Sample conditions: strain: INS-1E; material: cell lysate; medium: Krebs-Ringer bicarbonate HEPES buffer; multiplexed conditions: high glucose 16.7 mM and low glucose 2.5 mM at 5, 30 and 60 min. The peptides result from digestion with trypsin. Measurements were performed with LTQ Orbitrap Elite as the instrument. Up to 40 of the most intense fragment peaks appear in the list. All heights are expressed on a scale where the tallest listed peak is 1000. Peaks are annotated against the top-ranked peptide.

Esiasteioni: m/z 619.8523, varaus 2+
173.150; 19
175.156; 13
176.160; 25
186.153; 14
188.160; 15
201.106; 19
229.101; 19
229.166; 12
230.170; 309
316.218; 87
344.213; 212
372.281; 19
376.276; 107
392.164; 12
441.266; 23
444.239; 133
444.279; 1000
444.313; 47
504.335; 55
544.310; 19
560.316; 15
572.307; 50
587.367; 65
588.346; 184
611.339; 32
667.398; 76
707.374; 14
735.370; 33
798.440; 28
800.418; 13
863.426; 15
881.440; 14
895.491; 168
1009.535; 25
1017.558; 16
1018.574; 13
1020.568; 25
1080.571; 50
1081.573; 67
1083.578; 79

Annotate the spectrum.
cleaved tag = 230.170 | a1 = 316.218 | b1 = 344.213 | y1 = 376.276 | b2 = 441.266 | precursor-NH3(2+) = 611.339 | y5 = 798.440 | b6 = 863.426 | y6 = 895.491

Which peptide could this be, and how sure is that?
[TMT6plex]-NPAFM[Oxidation]GK[TMT6plex]
ID confidence: 90%

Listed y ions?
y1, y5 and y6.

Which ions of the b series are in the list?
b1, b2 and b6.